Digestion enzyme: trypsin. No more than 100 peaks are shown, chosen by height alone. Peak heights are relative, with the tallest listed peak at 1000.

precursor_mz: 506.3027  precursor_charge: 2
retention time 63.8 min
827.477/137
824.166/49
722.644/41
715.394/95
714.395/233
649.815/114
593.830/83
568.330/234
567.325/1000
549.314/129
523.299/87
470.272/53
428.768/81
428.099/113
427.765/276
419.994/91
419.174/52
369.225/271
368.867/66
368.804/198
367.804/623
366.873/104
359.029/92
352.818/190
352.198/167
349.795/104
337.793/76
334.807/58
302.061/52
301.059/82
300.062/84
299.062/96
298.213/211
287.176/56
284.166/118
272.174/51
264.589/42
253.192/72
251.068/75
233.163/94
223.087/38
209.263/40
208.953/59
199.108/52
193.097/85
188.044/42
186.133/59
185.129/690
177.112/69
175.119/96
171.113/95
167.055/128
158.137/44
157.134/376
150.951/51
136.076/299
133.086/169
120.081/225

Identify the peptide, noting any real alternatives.
ALLFPTPPR
Confidence: secure, 99%

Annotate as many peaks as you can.
y5 567.325, b2 185.129, a2 157.134, y3 369.225, y5+i 568.330, y6 714.395, immonium F 120.081, b3 298.213, y3-NH3 352.198, y7 827.477, y5-H2O 549.314, y5^2 284.166, y1 175.119, internal PT-CO 171.113, y6+i 715.394, b2+i 186.133, y4 470.272, internal PT 199.108, y2 272.174, a2+i 158.137